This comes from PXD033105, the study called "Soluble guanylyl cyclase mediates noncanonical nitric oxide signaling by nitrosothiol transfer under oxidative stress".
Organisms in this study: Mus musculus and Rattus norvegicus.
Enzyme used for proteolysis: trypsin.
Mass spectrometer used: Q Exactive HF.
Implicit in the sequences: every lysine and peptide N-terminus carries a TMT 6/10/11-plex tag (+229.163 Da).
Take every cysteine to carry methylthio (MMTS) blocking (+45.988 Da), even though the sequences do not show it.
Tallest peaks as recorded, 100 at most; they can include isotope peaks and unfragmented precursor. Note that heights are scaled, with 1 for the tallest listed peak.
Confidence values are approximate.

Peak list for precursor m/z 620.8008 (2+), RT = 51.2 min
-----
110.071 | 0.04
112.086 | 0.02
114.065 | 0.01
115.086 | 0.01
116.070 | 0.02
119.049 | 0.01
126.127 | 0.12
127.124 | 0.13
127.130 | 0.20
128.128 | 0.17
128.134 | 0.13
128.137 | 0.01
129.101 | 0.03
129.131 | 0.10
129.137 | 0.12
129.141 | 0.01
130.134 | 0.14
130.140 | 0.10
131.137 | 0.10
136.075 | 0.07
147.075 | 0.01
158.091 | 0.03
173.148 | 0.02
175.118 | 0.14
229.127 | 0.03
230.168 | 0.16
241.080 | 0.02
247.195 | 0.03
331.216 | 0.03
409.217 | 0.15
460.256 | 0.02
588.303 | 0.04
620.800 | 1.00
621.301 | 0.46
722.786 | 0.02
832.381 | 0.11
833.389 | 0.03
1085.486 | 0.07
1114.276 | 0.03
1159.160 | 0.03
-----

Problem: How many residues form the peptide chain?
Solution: Residues: 8.

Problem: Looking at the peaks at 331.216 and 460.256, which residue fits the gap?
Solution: The residue mass of glutamate (E) is 129.043, which matches the gap of 129.040.

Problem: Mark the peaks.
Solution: 112.086 (Imm-R-NH3), 126.127 (reporter), 127.124 (reporter), 127.130 (reporter), 128.128 (reporter), 128.134 (reporter), 128.137 (reporter), 129.131 (reporter), 129.137 (reporter), 129.141 (reporter), 130.134 (reporter), 130.140 (reporter), 131.137 (reporter), 136.075 (Imm-Y), 158.091 (y1-NH3), 175.118 (y1), 229.127 (y2-NH3), 230.168 (tag ion), 331.216 (b1), 409.217 (y3), 460.256 (b2), 620.800 (precursor^2), 621.301 (precursor^2 iso1), 832.381 (b5), 833.389 (b5 iso1)

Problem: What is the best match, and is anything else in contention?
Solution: TEQEDYAR
Confidence in the match: 0.95

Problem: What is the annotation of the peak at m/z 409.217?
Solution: m/z 409.217 is assigned as y3, that is, the last 3 residues (YAR), charge 1+.

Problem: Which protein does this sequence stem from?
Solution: Threonine--tRNA ligase, mitochondrial (Tars2, Q68FW7, Rattus norvegicus), residues 628 to 635 (shared; other genes: 1).

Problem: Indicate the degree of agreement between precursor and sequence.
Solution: Theoretical m/z 620.8040; mass error -5.1 ppm.

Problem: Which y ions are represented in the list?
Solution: y1 and y3.